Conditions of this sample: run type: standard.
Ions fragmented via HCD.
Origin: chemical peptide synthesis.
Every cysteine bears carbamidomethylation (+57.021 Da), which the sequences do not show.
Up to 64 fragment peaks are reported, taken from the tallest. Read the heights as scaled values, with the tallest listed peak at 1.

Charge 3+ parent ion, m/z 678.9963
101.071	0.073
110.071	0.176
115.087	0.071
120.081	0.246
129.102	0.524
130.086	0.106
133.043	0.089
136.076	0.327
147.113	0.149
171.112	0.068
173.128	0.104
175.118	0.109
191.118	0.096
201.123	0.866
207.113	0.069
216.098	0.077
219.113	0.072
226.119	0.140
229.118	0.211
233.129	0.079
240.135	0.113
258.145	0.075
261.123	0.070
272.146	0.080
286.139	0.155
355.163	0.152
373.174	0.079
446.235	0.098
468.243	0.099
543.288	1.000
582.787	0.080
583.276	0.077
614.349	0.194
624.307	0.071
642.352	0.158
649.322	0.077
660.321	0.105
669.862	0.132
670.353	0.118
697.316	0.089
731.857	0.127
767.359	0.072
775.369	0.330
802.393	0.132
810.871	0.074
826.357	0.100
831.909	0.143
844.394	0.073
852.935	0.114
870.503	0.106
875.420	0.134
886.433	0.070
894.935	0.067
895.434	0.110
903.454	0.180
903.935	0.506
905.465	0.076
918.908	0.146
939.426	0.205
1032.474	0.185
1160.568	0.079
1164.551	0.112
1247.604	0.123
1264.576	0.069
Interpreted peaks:
m/z 175.118: y1+ +R
m/z 446.235: y4+ +SSP
m/z 543.288: y5+ +P
m/z 272.146: y5++
m/z 642.352: y6+ +V
m/z 802.393: y7+ +C
m/z 1032.474: y9+ +ET
m/z 1160.568: y10+ +K
m/z 1247.604: y11+ +S
m/z 624.307: y11++
m/z 731.857: y13++ +SQ
m/z 775.369: y14++ +S
m/z 831.909: y15++ +L
m/z 903.935: y17++ +GS
m/z 229.118: b2+ +DL
m/z 286.139: b3+ +G
m/z 373.174: b4+ +S
m/z 660.321: b7+ +LSS
m/z 875.420: b9+ +QS
m/z 697.316: b13++
m/z 894.935: y17-H2O++
m/z 895.434: y17-NH3++
m/z 355.163: b4-H2O+
m/z 468.243: b5-H2O+
m/z 201.123: a2+
m/z 258.145: a3+
m/z 171.112: int(LG)
m/z 216.098: int(SQ)
m/z 101.071: imm(Q)
m/z 133.043: imm(C(cam))
Sequence: DLGSLSSQSKETCVPSSPR (0.99)
Mass error: -0.8 ppm | Share of listed intensity explained: 56% | Bonds covered: 14 of 18 | Precursor neutral mass: 2033.967 Da | Residues the ladder does not order: D1-L2, E11-T12, S16-P18